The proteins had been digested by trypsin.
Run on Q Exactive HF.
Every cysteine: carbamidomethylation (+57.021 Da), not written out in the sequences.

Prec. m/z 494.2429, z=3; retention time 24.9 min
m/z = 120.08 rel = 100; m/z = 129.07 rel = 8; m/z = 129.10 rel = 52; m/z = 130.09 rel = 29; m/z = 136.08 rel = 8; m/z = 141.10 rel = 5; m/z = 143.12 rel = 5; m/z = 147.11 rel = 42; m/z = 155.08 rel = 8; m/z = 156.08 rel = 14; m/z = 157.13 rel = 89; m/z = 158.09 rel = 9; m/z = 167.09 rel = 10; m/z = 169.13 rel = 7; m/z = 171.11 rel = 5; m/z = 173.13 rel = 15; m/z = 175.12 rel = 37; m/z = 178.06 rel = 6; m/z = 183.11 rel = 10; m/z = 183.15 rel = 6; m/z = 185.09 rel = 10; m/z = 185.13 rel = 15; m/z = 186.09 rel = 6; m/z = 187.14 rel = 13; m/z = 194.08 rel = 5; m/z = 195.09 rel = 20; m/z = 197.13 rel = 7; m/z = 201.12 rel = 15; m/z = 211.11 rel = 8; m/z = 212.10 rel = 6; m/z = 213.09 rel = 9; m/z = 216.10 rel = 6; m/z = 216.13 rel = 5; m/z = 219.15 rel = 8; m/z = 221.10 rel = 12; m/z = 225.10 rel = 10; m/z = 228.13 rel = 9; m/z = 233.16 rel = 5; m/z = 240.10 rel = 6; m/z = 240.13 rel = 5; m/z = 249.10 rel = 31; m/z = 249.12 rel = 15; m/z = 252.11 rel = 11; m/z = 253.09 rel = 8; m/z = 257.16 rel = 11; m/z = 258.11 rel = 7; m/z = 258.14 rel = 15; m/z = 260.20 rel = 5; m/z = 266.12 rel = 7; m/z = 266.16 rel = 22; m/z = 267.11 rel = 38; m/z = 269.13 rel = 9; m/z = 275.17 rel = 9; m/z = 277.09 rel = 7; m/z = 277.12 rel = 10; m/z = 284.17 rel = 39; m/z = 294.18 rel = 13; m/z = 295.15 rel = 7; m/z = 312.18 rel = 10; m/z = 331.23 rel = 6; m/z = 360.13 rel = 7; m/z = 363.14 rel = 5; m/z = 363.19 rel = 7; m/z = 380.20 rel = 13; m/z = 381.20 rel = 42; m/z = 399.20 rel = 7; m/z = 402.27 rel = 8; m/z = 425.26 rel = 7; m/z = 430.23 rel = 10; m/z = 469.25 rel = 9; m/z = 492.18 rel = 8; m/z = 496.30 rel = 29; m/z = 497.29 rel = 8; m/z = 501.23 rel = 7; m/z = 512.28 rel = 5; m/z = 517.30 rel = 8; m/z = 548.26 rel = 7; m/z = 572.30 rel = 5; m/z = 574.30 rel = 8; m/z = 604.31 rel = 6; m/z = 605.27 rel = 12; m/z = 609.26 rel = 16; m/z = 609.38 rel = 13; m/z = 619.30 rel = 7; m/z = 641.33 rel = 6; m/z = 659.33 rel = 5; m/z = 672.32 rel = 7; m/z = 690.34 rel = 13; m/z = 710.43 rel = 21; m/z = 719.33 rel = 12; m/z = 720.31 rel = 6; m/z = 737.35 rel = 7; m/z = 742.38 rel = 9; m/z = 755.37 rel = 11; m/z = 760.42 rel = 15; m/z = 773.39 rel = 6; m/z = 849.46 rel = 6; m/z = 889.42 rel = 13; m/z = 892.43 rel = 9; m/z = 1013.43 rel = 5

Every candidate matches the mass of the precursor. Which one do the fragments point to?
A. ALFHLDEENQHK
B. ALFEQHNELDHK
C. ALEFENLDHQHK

Candidate B.

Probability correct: 99%
Peak identities: F immonium = 120.08, y1-18 = 129.10, y1-17 = 130.09, y1 = 147.11, a2 = 157.13, b2 = 185.13, y2-18 = 266.16, y2 = 284.17, y3 = 399.20, y4 = 512.28, y5 = 641.33, y6 = 755.37, y7 = 892.43
Looks chimeric with: M(+15.99)ETIAIHR [z=2] - y1 = 175.12, b2 = 277.09, y2 = 312.18, y3 = 425.26, y4 = 496.30, y5 = 609.38, y6 = 710.43